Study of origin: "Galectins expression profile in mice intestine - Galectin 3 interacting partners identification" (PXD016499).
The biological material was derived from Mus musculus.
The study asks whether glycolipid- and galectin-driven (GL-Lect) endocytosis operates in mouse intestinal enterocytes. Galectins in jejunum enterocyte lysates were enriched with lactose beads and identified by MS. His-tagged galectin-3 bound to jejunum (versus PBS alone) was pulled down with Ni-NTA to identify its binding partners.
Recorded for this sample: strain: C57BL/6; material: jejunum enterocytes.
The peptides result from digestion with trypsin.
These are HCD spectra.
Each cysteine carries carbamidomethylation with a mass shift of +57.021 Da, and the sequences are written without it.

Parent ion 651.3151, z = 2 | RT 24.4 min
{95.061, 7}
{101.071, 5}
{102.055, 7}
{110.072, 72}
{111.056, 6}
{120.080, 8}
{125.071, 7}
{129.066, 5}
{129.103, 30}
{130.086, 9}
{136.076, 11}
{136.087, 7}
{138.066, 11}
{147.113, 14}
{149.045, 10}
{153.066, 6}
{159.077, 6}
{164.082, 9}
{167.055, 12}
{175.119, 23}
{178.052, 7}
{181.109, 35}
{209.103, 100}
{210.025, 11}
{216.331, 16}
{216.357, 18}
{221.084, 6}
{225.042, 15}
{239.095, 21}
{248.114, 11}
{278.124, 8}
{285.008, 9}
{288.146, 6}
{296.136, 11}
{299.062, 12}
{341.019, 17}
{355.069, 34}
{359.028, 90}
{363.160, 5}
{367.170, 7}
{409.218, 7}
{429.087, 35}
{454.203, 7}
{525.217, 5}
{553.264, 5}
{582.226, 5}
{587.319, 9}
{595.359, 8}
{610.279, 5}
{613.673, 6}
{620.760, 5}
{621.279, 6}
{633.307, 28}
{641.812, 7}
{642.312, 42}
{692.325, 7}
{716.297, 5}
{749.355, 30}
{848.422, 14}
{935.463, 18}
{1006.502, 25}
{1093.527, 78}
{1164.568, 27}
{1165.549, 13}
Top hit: HASASVGGPEAYR (0.99)
Error: -0.3 ppm; Matched intensity: 49%; Backbone bonds with an ion: 9 of 12; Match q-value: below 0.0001
Marked peaks:
{95.061, 7} (unknown)
{101.071, 5} (unknown)
{102.055, 7} (imm E)
{110.072, 72} (imm H)
{111.056, 6} (unknown)
{120.080, 8} (unknown)
{125.071, 7} (unknown)
{129.066, 5} (unknown)
{129.103, 30} (unknown)
{130.086, 9} (unknown)
{136.076, 11} (imm Y)
{136.087, 7} (unknown)
{138.066, 11} (unknown)
{147.113, 14} (unknown)
{149.045, 10} (unknown)
{153.066, 6} (unknown)
{159.077, 6} (internal AS)
{164.082, 9} (unknown)
{167.055, 12} (unknown)
{175.119, 23} (y1)
{178.052, 7} (unknown)
{181.109, 35} (a2)
{209.103, 100} (b2)
{210.025, 11} (unknown)
{216.331, 16} (unknown)
{216.357, 18} (unknown)
{221.084, 6} (unknown)
{225.042, 15} (unknown)
{239.095, 21} (unknown)
{248.114, 11} (unknown)
{278.124, 8} (b3-H2O)
{285.008, 9} (unknown)
{288.146, 6} (unknown)
{296.136, 11} (b3)
{299.062, 12} (unknown)
{341.019, 17} (unknown)
{355.069, 34} (unknown)
{359.028, 90} (unknown)
{363.160, 5} (unknown)
{367.170, 7} (b4)
{409.218, 7} (y3)
{429.087, 35} (unknown)
{454.203, 7} (b5)
{525.217, 5} (unknown)
{553.264, 5} (b6)
{582.226, 5} (unknown)
{587.319, 9} (unknown)
{595.359, 8} (unknown)
{610.279, 5} (unknown)
{613.673, 6} (unknown)
{620.760, 5} (unknown)
{621.279, 6} (unknown)
{633.307, 28} (unknown)
{641.812, 7} (unknown)
{642.312, 42} (prec-H2O^2)
{692.325, 7} (y6)
{716.297, 5} (unknown)
{749.355, 30} (y7)
{848.422, 14} (y8)
{935.463, 18} (y9)
{1006.502, 25} (y10)
{1093.527, 78} (y11)
{1164.568, 27} (y12)
{1165.549, 13} (unknown)